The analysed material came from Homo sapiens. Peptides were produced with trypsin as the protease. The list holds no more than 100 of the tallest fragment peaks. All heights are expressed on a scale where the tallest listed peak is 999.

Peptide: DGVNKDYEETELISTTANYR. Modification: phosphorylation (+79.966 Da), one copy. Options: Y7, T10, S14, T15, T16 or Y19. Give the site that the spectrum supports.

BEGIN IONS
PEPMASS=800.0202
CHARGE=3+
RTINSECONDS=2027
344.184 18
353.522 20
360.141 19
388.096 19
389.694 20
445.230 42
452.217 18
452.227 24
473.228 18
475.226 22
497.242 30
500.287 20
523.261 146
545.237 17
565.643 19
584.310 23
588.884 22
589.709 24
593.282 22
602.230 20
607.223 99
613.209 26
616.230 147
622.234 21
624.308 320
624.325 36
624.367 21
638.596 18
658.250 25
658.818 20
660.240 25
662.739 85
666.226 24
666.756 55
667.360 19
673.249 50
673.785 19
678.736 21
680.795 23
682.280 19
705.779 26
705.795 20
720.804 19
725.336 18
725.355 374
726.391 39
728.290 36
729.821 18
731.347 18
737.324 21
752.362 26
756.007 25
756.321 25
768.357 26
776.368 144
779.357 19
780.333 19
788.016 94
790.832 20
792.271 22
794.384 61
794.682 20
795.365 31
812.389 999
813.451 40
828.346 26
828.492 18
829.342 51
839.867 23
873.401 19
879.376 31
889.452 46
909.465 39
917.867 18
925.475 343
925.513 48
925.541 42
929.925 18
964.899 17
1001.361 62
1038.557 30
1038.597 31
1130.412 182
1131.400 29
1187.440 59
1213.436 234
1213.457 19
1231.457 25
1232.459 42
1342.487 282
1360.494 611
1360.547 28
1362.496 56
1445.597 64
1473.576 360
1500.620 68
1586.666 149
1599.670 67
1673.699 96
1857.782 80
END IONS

The fragment evidence, b8 at 1001.361 and b9 at 1130.412, agrees with Y7 but not with T10. Checked against y7 at 812.389, b11 at 1360.494 and b12 at 1473.576: Y7 fits, no fit for S14. When tested against y6 at 725.355, y7 at 812.389 and b11 at 1360.494, the placement at Y7 holds and the placement at T15 does not. Position of the modification: Y7. Written out: DGVNKDY[+79.9663]EETELISTTANYR.

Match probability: 99%
Peaks accounted for: 812.389 is y7, 1360.494 is b11, 725.355 is y6, 1473.576 is b12, 925.475 is y8, 624.308 is y5, 1342.487 is b11-H2O, 1213.436 is b10-H2O, 1130.412 is b9, 1586.666 is b13, 616.230 is b10(2+), 523.261 is y4, 607.223 is b10-H2O(2+), 1673.699 is b14, 1857.782 is b16-H2O, 1001.361 is b8, 794.384 is y7-H2O, 728.290 is b12-H2O(2+), 795.365 is y7-NH3, 497.242 is b5-NH3, 1038.557 is y9, 828.346 is b14-H2O(2+), 1231.457 is b10, 452.227 is y3, 584.310 is y10(2+), 360.141 is int. EET, 344.184 is int. TEL, 964.899 is b17-H2O(2+)